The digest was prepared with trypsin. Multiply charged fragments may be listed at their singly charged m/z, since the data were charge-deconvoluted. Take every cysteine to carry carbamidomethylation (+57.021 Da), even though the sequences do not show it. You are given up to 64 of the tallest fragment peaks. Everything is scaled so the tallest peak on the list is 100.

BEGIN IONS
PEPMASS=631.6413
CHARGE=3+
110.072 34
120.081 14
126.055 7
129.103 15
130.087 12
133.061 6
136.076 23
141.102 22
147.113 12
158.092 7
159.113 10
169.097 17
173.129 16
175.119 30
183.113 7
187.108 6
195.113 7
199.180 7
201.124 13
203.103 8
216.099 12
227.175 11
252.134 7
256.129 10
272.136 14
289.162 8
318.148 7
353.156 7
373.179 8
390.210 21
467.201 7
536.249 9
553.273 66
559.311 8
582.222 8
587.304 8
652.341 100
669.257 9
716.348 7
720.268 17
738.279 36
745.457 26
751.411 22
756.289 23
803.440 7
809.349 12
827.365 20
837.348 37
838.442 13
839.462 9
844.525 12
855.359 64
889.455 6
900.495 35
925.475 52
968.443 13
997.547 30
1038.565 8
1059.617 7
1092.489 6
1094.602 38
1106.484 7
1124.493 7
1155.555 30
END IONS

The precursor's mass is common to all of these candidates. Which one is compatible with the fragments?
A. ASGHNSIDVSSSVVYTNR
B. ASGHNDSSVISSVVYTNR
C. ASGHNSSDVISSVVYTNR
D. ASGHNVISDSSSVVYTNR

Result: B, ASGHNDSSVISSVVYTNR.

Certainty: 99%
Fragment matches: [(175.119, "y1"), (289.162, "y2"), (390.210, "y3"), (553.273, "y4"), (652.341, "y5"), (751.411, "y6"), (838.442, "y7"), (925.475, "y8"), (1038.565, "y9"), (216.099, "b3"), (353.156, "b4"), (467.201, "b5"), (582.222, "b6"), (669.257, "b7"), (756.289, "b8"), (855.359, "b9"), (968.443, "b10"), (158.092, "y1-NH3"), (272.136, "y2-NH3"), (373.179, "y3-NH3"), (536.249, "y4-NH3"), (738.279, "b8-H2O"), (837.348, "b9-H2O"), (1124.493, "b12-H2O"), (827.365, "a9"), (159.113, "SV-CO internal"), (169.097, "SV-H2O internal"), (173.129, "IS-CO internal"), (183.113, "IS-H2O internal"), (187.108, "SV internal"), (201.124, "IS internal"), (110.072, "H immonium"), (136.076, "Y immonium")]